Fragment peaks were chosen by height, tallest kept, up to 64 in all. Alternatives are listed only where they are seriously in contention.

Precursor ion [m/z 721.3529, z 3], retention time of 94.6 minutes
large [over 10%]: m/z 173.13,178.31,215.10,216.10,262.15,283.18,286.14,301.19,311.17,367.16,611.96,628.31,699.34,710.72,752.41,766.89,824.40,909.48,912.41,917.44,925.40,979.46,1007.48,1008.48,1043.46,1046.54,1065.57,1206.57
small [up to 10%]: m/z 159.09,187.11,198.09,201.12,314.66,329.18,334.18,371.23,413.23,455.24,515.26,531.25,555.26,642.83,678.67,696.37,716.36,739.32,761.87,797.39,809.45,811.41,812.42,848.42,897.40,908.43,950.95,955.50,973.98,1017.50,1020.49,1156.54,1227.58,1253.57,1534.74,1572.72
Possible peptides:
- GASIWDTFTHHPLAPPGDSR [near certain]
Mods: none | Molecular formula: C97H140N28O29 | Intensity explained: 63% | Bond coverage: 15 of 19 | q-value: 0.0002 | Protein match: Klotho (KL, Q9UEF7) | Residues: 86-105 | Protein's organism: Homo sapiens | Measured neutral mass: 2161.037 Da
Annotation: 917.44 is y16²⁺; 909.48 is y9; 262.15 is y2; 628.31 is y6; 824.40 is y15²⁺; 216.10 is b3; 766.89 is y14²⁺; 311.17 is b4-H2O; 699.34 is y7; 173.13 is internal SI-CO; 1046.54 is y10; 301.19 is a4; 367.16 is internal PPGD; 979.46 is b9; 716.36 is y13²⁺; 1253.57 is b11; 314.66 is y6²⁺; 159.09 is W immonium; 329.18 is b4; 198.09 is b3-H2O; 973.98 is y17²⁺; 455.24 is y9²⁺; 678.67 is y18³⁺; 642.83 is y12²⁺; 531.25 is y5; 1017.50 is y18²⁺; 908.43 is y16-H2O²⁺; 1534.74 is b14; 812.42 is y8; 515.26 is b5; 201.12 is internal SI; 950.95 is b18²⁺
Another precursor seems to contribute: VDALMDEINFM(ox)K (2+, m/z 721.34): 215.10 is b2; 286.14 is b3; 555.26 is y4; 797.39 is y6; 912.41 is y7; 1043.46 is y8; 1156.54 is y9; 1227.58 is y10

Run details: Material from Homo sapiens was analysed. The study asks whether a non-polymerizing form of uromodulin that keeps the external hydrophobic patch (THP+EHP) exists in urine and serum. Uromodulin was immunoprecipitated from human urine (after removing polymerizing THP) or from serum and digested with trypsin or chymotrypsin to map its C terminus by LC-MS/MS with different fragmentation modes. The sample: method: Orbitrap Fusion Lumos, trypsin digest, EThcD. Cleavage enzyme: trypsin. Fragmentation was carried out by HCD.